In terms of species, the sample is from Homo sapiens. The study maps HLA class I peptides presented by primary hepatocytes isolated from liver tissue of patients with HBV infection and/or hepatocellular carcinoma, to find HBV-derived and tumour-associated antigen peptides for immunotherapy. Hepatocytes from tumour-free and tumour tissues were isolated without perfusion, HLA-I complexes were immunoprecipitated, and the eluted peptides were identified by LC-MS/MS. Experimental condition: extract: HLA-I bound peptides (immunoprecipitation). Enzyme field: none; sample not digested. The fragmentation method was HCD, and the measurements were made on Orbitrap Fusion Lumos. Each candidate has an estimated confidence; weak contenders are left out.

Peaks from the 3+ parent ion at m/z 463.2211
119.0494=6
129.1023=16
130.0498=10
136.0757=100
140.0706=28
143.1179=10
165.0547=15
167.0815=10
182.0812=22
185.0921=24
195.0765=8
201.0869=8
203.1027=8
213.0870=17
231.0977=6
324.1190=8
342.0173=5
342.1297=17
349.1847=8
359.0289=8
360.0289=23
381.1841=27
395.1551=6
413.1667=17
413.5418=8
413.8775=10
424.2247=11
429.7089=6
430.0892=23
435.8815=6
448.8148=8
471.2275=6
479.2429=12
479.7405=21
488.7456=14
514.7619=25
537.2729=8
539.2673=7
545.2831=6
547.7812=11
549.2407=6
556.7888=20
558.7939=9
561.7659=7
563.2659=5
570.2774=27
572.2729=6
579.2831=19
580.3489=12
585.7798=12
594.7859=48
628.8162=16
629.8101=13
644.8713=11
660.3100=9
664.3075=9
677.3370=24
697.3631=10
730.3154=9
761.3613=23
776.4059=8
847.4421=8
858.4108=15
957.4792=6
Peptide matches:
1. ETEAVKRYNDY | almost certain, 99%
Molecular formula: C60H90N16O22 | Theoretical neutral mass: 1386.6416 Da | Explained intensity: 42% | Cleavages seen: 7 of 10 | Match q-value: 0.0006 | Protein: Serrate RNA effector molecule homolog (SRRT, Q9BXP5) | Residues: 165-175 | Protein's organism: Homo sapiens
Annotation:
119.0494=6 = ?
129.1023=16 = ?
130.0498=10 = ?
136.0757=100 = Y immonium
140.0706=28 = ?
143.1179=10 = ?
165.0547=15 = ?
167.0815=10 = ?
182.0812=22 = y1
185.0921=24 = ?
195.0765=8 = ?
201.0869=8 = internal EA
203.1027=8 = a2
213.0870=17 = b2-H2O
231.0977=6 = b2
324.1190=8 = ?
342.0173=5 = ?
342.1297=17 = b3-H2O
349.1847=8 = ?
359.0289=8 = ?
360.0289=23 = ?
381.1841=27 = ?
395.1551=6 = ?
413.1667=17 = b4-H2O
413.5418=8 = ?
413.8775=10 = ?
424.2247=11 = ?
429.7089=6 = y6 2+
430.0892=23 = ?
435.8815=6 = ?
448.8148=8 = ?
471.2275=6 = ?
479.2429=12 = y7 2+
479.7405=21 = ?
488.7456=14 = ?
514.7619=25 = y8 2+
537.2729=8 = b9-H2O 2+
539.2673=7 = ?
545.2831=6 = ?
547.7812=11 = ?
549.2407=6 = internal RYND
556.7888=20 = ?
558.7939=9 = ?
561.7659=7 = ?
563.2659=5 = ?
570.2774=27 = y9-H2O 2+
572.2729=6 = ?
579.2831=19 = y9 2+
580.3489=12 = ?
585.7798=12 = ?
594.7859=48 = b10-H2O 2+
628.8162=16 = ?
629.8101=13 = y10 2+
644.8713=11 = ?
660.3100=9 = ?
664.3075=9 = ?
677.3370=24 = ?
697.3631=10 = ?
730.3154=9 = y5
761.3613=23 = ?
776.4059=8 = ?
847.4421=8 = ?
858.4108=15 = y6
957.4792=6 = y7